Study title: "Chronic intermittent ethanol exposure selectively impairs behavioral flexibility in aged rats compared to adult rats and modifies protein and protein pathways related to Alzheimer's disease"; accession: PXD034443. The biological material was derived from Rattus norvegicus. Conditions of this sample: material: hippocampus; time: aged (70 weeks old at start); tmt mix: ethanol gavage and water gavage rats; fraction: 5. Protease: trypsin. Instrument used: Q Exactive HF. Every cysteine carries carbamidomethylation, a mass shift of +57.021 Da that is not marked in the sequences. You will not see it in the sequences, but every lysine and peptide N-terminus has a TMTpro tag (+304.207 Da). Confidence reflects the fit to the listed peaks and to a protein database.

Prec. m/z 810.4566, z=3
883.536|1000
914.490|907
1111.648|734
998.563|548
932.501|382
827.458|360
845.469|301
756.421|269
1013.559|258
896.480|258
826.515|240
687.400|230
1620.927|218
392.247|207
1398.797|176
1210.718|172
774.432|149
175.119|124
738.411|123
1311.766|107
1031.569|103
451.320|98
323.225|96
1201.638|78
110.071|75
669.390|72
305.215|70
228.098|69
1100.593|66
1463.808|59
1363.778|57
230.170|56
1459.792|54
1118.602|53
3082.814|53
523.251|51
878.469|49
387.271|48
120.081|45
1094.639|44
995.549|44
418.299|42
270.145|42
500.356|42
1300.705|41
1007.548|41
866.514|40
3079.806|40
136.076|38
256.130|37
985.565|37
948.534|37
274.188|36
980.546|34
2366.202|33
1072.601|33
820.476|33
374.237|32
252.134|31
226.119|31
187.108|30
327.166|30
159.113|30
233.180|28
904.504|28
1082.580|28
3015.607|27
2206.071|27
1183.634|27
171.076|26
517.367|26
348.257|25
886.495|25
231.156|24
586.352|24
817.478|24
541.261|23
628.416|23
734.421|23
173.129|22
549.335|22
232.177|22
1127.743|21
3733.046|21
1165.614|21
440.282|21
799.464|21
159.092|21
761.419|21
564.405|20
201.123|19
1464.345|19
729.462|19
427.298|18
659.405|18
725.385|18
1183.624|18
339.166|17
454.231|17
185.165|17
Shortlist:
  SPPTSASVSTVIDGPTQILVR, probability 99%
Modifications: only the fixed ones; Chemical formula: C100[13C]7H182N26[15N]2O35; Matched intensity: 74%; Bond coverage: 19 of 20; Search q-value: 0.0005; Protein match: Tenascin-R (Tnr, F1LQ63); Protein's organism: Rattus norvegicus; Order not fixed by the main ion series: none
Peak assignments: 159.113 [int SV-CO], 173.129 [int TV-CO], 175.119 [y1], 187.108 [int SV], 201.123 [int TV], 256.130 [int GPT], 274.188 [y2], 305.215 [tag ion], 327.166 [int PTQ], 387.271 [y3], 392.247 [b1], 454.231 [int PPTSA], 500.356 [y4], 541.261 [int PPTSAS], 586.352 [b3], 628.416 [y5], 659.405 [a4], 669.390 [b4-H2O], 687.400 [b4], 729.462 [y6], 756.421 [b5-H2O], 774.432 [b5], 817.478 [a6], 826.515 [y7], 827.458 [b6-H2O], 845.469 [b6], 866.514 [y8-NH3], 883.536 [y8], 904.504 [a7], 914.490 [b7-H2O], 932.501 [b7], 980.546 [y9-H2O], 998.563 [y9], 1013.559 [b8-H2O], 1031.569 [b8], 1100.593 [b9-H2O], 1111.648 [y10], 1118.602 [b9], 1201.638 [b10-H2O], 1210.718 [y11], 1300.705 [b11-H2O], 1311.766 [y12], 1398.797 [y13]